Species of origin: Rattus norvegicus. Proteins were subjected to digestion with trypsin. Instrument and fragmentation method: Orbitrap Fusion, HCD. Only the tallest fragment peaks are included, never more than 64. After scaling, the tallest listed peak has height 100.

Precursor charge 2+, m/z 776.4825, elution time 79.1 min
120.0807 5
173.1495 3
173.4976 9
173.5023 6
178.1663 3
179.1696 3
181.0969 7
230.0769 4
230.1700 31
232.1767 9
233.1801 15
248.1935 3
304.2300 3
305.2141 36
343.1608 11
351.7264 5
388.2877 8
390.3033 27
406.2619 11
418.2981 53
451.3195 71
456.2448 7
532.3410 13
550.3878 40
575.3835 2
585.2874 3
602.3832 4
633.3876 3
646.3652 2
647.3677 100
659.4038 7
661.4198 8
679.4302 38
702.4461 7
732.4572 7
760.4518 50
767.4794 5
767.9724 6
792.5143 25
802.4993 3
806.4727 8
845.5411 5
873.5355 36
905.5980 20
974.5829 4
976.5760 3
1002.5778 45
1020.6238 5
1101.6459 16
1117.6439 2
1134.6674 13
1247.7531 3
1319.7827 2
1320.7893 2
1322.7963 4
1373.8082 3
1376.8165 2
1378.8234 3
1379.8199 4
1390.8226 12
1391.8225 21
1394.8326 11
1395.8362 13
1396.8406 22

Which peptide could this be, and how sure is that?
(+304.21)-INDIIEVK(+304.21) [firm]

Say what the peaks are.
[(451.3195, "y1+"), (550.3878, "y2+"), (679.4302, "y3+"), (792.5143, "y4+"), (905.5980, "y5+"), (1020.6238, "y6+"), (1134.6674, "y7+"), (418.2981, "b1+"), (532.3410, "b2+"), (647.3677, "b3+"), (760.4518, "b4+"), (873.5355, "b5+"), (1002.5778, "b6+"), (1101.6459, "b7+"), (661.4198, "y3-H2O+"), (1117.6439, "y7-NH3+"), (390.3033, "a1+"), (732.4572, "a4+"), (845.5411, "a5+"), (974.5829, "a6+"), (767.4794, "parent-H2O++"), (767.9724, "parent-NH3++"), (230.0769, "int(ND)"), (343.1608, "int(NDI)"), (456.2448, "int(NDII)"), (305.2141, "tag ion")]